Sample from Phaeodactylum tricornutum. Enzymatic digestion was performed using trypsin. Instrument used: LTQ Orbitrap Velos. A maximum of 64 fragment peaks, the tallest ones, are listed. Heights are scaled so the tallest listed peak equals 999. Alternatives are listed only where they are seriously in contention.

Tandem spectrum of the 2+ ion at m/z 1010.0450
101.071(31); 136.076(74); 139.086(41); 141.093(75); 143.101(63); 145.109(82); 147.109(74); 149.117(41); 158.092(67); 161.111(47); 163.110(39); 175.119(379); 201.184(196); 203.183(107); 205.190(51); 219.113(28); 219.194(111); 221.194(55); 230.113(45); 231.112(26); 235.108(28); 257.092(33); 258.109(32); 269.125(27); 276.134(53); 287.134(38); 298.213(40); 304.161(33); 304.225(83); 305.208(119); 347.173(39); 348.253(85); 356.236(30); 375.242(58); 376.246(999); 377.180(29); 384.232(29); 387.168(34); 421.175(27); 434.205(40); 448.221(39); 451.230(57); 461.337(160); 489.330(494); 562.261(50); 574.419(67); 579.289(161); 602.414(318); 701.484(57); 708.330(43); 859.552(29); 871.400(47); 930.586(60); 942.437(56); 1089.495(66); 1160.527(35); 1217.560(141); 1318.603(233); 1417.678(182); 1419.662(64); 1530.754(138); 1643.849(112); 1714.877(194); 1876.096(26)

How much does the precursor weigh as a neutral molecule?
2018.075 Da [(m/z − 1.00728) × 2].

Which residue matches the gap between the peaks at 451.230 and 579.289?
The peaks are 128.059 apart, matching glutamine (Q) with residue mass 128.059.

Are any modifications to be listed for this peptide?
Yes, this peptide carries an iTRAQ 8-plex tag on the N-terminus.

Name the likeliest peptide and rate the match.
(itraq8)-ALLVTGAFAYEQFER
Match probability: 0.99
Could also be: none close

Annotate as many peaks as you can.
101.071 (imm Q), 136.076 (imm Y), 158.092 (y1-NH3), 175.119 (y1), 219.113 (internal AF), 230.113 (internal TGA), 235.108 (internal AY), 258.109 (internal EQ), 276.134 (internal QF), 287.134 (y2-NH3), 304.161 (y2), 347.173 (internal GAFA), 348.253 (a1), 376.246 (b1), 377.180 (internal TGAF), 434.205 (y3-NH3), 451.230 (y3), 461.337 (a2), 489.330 (b2), 562.261 (y4-NH3), 574.419 (a3), 579.289 (y4), 602.414 (b3), 701.484 (b4), 708.330 (y5), 859.552 (b6), 871.400 (y6), 930.586 (b7), 942.437 (y7), 1089.495 (y8), 1160.527 (y9), 1217.560 (y10), 1318.603 (y11), 1417.678 (y12), 1530.754 (y13), 1643.849 (y14)

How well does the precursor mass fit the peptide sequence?
The calculated m/z comes out at 1010.0463, for an error of -1.3 ppm.

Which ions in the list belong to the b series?
b1, b2, b3, b4, b6 and b7.

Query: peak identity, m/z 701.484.
m/z 701.484 is b4: the first 4 residues (ALLV), charge 1+.